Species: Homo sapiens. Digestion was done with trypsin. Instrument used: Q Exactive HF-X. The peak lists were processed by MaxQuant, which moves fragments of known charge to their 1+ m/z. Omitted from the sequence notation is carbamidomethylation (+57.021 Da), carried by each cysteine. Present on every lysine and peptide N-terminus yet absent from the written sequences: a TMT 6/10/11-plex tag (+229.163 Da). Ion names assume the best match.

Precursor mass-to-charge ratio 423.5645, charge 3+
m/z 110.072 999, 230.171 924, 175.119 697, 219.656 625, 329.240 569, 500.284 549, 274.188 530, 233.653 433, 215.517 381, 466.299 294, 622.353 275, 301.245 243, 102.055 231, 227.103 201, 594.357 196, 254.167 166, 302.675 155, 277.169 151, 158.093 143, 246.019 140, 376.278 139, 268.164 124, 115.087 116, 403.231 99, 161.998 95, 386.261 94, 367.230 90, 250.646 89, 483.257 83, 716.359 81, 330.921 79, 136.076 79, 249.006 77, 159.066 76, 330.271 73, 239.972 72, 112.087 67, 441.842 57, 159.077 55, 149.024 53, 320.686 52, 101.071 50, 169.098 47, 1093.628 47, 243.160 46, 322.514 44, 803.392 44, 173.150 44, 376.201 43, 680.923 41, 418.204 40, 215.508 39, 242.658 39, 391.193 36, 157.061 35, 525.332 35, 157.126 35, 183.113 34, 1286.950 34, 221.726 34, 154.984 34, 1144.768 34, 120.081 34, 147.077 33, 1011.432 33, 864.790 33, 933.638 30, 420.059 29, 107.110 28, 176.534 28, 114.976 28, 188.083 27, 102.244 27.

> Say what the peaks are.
{"110.07": "Imm-H", "230.17": "tag ion", "175.12": "y1", "329.24": "b1", "500.28": "y4", "274.19": "y2", "233.65": "b2 2+", "466.30": "b2", "622.35": "b4-H2O", "301.25": "a1", "102.06": "Imm-E", "227.10": "int. EP", "277.17": "b3 2+", "158.09": "y1-NH3", "268.16": "b3-H2O 2+", "403.23": "y3", "250.65": "y4 2+", "483.26": "y4-NH3", "716.36": "y6", "112.09": "Imm-R-NH3", "320.69": "b4 2+", "803.39": "y7", "376.20": "b5-H2O 2+", "525.33": "a3"}

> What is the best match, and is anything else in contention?
VHSSEPEVR (firm, 99%)

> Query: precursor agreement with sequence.
The theoretical m/z is 423.5647, which gives an error of -0.5 ppm.

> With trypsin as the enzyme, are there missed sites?
Count: 0.

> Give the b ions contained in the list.
b1, b2, b3 and b4.

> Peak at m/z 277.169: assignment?
At m/z 277.169: b3 2+, corresponding to the first 3 residues (VHS), charge 2+.